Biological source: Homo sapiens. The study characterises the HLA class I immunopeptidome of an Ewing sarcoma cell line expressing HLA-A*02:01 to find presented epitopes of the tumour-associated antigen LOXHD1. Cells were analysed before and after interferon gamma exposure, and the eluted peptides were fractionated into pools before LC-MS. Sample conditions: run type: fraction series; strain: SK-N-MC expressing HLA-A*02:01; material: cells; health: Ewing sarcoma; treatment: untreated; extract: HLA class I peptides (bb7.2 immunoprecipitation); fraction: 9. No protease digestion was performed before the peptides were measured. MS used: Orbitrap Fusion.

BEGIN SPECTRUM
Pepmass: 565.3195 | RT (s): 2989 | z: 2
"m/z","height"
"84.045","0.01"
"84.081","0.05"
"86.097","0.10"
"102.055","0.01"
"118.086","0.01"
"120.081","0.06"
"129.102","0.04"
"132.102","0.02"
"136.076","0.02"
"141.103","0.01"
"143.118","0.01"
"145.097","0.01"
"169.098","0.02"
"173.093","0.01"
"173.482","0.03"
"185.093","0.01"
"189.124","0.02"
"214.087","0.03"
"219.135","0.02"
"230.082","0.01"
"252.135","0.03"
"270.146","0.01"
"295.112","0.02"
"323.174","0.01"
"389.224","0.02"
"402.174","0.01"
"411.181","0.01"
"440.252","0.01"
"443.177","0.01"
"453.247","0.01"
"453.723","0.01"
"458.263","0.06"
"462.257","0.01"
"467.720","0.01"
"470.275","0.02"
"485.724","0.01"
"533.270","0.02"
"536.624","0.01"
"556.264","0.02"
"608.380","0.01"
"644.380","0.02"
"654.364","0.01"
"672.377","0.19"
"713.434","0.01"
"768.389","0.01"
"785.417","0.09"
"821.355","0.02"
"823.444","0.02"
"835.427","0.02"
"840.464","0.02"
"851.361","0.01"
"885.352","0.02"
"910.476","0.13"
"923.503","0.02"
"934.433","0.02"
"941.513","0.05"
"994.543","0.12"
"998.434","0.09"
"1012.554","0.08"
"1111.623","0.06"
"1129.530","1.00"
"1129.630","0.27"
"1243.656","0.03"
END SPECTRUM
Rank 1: KM(ox)LPSVPATAV
Est. probability: 99%
Mods: oxidation on M2
Formula: C50H88N12O15S
Mass error: +2.8 ppm
Matched intensity: 36%
Protein: Zinc finger MYM-type protein 4 (ZMYM4, Q5VZL5)
Protein's organism: Homo sapiens
Observed mass: 1128.624 Da
Order not fixed by the main ion series: K1-L3, P4-V6, P7-A8
Labelled peaks: K-NH3 immonium 84.081 | L/I immonium 86.097 | y1 118.086 | y2 189.124 | int. PAT-H2O 252.135 | int. PAT 270.146 | b3 389.224 | y5-H2O 440.252 | y5 458.263 | b9-H2O^2+ 462.257 | b6-CH4SO 608.380 | a6 644.380 | b6-H2O 654.364 | b6 672.377 | b8-NH3 823.444 | b8 840.464 | b9-H2O 923.503 | b9 941.513 | b10-H2O 994.543 | b10 1012.554 | precursor 1129.630